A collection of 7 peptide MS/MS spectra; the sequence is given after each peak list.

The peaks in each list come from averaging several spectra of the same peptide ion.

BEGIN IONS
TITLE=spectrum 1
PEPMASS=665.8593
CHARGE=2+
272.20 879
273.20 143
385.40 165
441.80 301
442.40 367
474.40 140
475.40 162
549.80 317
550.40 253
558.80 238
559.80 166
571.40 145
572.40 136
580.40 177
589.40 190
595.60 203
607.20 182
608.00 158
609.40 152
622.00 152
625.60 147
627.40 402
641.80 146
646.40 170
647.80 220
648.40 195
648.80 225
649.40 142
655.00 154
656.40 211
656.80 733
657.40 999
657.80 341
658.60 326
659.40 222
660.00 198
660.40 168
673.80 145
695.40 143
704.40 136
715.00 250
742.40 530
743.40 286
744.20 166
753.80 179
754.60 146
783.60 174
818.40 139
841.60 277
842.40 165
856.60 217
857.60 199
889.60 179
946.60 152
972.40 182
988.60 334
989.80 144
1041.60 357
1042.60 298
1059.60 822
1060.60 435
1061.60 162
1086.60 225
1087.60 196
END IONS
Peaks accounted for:
- y2 +PR, 272.20
- y3 +L, 385.40
- y4 +G, 442.40
- y6 +GQ, 627.40
- y7 +D, 742.40
- y8 +V, 841.60
- y9 +F, 988.60
- y10^2 +Q, 558.80
- b5, 589.40
- b6 +D, 704.40
- b8 +GQ, 889.60
- b9 +G, 946.60
- b10 +L, 1059.60
- b5-H2O, 571.40
- b10-H2O, 1041.60
- y11^2 or y6-H2O, 609.40
- prec-H2O^2, 656.80
- y8 iso1, 842.40
- b10 iso1, 1060.60
ID: LTQFVDGQGLPR, 0.99

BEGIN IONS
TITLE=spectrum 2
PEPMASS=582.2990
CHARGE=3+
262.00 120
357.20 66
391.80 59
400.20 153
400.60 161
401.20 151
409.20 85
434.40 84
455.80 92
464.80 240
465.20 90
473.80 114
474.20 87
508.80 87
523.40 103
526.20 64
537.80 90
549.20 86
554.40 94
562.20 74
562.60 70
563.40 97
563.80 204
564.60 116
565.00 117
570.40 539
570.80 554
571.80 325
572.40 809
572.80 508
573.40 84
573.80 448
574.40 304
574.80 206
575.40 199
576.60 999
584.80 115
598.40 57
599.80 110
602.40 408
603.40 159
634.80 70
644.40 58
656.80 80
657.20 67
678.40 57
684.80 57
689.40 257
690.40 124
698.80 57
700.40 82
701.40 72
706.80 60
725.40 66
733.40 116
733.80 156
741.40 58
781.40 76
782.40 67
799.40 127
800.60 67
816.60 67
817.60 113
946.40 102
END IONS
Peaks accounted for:
- y2 +SR, 262.00
- y4 +TA, 434.40
- y6 +PA, 602.40
- y7 +S, 689.40
- y8 +Q, 817.60
- y8^2, 409.20
- y9 +E, 946.40
- y9^2, 473.80
- y10^2 +V, 523.40
- b8, 700.40
- b9 +V, 799.40
- b9^2, 400.20
- b12^2 +EQS, 572.40
- b15^2 +PAT, 706.80
- y14-H2O^2, 678.40
- b9-H2O, 781.40
- b10-H2O^2, 455.80
- b12-H2O^2, 563.40
- b16-H2O^2, 733.40
- b10^2 or y9-H2O^2, 464.80
- prec-H2O^3, 576.60
- y6 iso1, 603.40
- y7 iso1, 690.40
- b9 iso1, 800.60
ID: QTAASAGLVEQSPATASR, 0.90

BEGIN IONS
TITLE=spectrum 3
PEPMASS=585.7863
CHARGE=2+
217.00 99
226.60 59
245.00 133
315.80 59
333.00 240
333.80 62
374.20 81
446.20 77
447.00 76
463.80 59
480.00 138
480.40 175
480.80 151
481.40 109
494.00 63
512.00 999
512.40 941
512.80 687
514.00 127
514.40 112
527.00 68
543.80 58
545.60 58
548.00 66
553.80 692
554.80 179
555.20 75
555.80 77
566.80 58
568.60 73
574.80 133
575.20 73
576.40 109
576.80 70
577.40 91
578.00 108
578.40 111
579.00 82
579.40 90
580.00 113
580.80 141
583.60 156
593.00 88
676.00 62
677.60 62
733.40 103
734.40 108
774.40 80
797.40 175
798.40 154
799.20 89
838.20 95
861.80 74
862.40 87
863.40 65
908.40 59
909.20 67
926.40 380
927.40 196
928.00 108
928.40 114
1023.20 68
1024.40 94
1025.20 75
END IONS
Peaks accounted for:
- y2 +WK, 333.00
- y3 +L, 446.20
- y6 +GM[Oxidation]F, 797.40
- y7 +E, 926.40
- y7^2, 463.80
- y8^2 +P, 512.00
- b2 +FP, 245.00
- b3 +E, 374.20
- b5 +GM[Oxidation], 578.00
- b7 +FL, 838.20
- b8 +W, 1024.40
- y4-H2O, 575.20
- y7-H2O, 908.40
- y7-NH3, 909.20
- a2, 217.00
- prec-H2O^2, 576.80
- y7 iso1, 927.40
ID: FPEGM[Oxidation]FLWK, 0.99

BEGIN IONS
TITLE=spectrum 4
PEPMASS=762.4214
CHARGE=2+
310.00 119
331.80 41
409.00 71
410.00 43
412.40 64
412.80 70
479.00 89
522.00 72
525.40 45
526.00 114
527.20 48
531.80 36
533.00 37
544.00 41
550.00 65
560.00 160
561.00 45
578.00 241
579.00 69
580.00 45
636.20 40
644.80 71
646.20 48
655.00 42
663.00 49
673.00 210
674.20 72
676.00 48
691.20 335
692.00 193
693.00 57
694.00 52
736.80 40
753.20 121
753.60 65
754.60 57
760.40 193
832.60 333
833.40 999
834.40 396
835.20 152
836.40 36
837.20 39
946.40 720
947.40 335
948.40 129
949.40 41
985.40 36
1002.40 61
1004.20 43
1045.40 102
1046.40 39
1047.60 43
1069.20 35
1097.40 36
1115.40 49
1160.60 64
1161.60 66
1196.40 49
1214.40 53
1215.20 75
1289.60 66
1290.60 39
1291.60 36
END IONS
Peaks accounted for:
- y2 +YK, 310.00
- y3 +V, 409.00
- y4 +L, 522.00
- y7 +PTL, 833.40
- y8 +L, 946.40
- y9 +V, 1045.40
- y10 +D, 1160.60
- y11 +E, 1289.60
- b4, 479.00
- b5 +V, 578.00
- b6 +L, 691.20
- b9 +PTL, 1002.40
- b10 +L, 1115.40
- b11 +V, 1214.40
- b5-H2O, 560.00
- b6-H2O, 673.00
- b10-H2O, 1097.40
- b11-H2O, 1196.40
- a5, 550.00
- prec-H2O^2, 753.20
- b5-H2O iso1, 561.00
- b5 iso1, 579.00
- y7 iso1, 834.40
- y8 iso1, 947.40
- y9 iso1, 1046.40
- y11 iso1, 1290.60
ID: FSEDVLPTLLVYK, 0.99

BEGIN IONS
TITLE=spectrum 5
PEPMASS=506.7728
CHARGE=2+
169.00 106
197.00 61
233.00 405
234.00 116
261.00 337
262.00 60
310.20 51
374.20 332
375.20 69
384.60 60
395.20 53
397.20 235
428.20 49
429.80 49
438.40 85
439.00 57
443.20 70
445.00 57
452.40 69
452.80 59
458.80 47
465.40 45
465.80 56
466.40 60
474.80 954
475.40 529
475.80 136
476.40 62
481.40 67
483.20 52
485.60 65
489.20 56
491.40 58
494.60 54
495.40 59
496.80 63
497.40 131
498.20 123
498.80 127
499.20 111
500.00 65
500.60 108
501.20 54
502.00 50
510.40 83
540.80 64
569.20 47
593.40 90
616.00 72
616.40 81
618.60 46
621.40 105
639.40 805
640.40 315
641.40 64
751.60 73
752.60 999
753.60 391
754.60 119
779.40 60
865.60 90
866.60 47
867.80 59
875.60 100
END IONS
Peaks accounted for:
- y3 +YSK, 397.20
- y4 +L, 510.40
- y5 +E, 639.40
- y6 +L, 752.60
- y7 +L, 865.60
- b2 +M[Oxidation]L, 261.00
- b3 +L, 374.20
- b5 +EL, 616.40
- b6 +Y, 779.40
- y5-H2O, 621.40
- a2, 233.00
- b3 iso1, 375.20
- y5 iso1, 640.40
- y6 iso1, 753.60
ID: M[Oxidation]LLELYSK, 0.99

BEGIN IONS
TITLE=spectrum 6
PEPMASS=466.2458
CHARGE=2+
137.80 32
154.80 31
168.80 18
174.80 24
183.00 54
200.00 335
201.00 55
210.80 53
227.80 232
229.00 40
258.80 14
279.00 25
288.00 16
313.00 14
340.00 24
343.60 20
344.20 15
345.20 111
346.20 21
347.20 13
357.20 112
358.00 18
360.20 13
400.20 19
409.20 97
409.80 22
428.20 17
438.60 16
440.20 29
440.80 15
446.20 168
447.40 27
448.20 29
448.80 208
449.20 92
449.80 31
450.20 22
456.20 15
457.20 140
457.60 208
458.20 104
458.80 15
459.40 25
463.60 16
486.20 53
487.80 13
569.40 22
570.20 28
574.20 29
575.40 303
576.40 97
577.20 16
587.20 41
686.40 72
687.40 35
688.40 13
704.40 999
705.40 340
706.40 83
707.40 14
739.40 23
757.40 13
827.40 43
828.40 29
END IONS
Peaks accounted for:
- y3 +GLR, 345.20
- y4 +T, 446.20
- y5 +E, 575.40
- y6 +E, 704.40
- y7^2 +L, 409.20
- b3 +NLE, 357.20
- b4 +E, 486.20
- b5 +T, 587.20
- y6-H2O, 686.40
- b3-NH3, 340.00
- b5-NH3, 570.20
- b7-H2O, 739.40
- a2, 200.00
- prec-H2O^2, 457.20
- y4 iso1, 447.40
- y5 iso1, 576.40
- y6 iso1, 705.40
ID: NLEETGLR, 0.99

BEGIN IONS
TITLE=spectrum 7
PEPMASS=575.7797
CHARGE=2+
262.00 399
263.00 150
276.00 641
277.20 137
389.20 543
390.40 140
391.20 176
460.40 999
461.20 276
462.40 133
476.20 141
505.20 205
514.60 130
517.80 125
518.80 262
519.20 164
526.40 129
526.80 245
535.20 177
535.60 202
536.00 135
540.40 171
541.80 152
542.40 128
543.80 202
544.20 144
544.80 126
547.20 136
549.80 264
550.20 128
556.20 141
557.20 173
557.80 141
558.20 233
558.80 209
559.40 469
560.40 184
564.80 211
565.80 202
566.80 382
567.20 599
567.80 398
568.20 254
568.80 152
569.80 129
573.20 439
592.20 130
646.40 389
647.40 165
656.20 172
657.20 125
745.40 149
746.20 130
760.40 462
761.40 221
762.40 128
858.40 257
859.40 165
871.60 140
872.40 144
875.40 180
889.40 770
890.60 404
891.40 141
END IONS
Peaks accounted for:
- y2 +TR, 276.00
- y3 +I, 389.20
- y4 +A, 460.40
- y5 +V, 559.40
- y6 +S, 646.40
- y7 +N, 760.40
- y8 +E, 889.40
- b2 +NM[Oxidation], 262.00
- b3 +E, 391.20
- b4 +N, 505.20
- b5 +S, 592.20
- b8 +VAI, 875.40
- b8-NH3, 858.40
- prec-H2O^2, 566.80
- y3 iso1, 390.40
- y4 iso1, 461.20
- y5 iso1, 560.40
- y6 iso1, 647.40
- y7 iso1, 761.40
- b8-NH3 iso1, 859.40
- y8 iso1, 890.60
ID: NM[Oxidation]ENSVAITR, 0.99

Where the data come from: The biological source of the sample is Danio rerio. Tandem mass spectra were obtained by CID. Expect fragment mass errors of up to 0.5 m/z.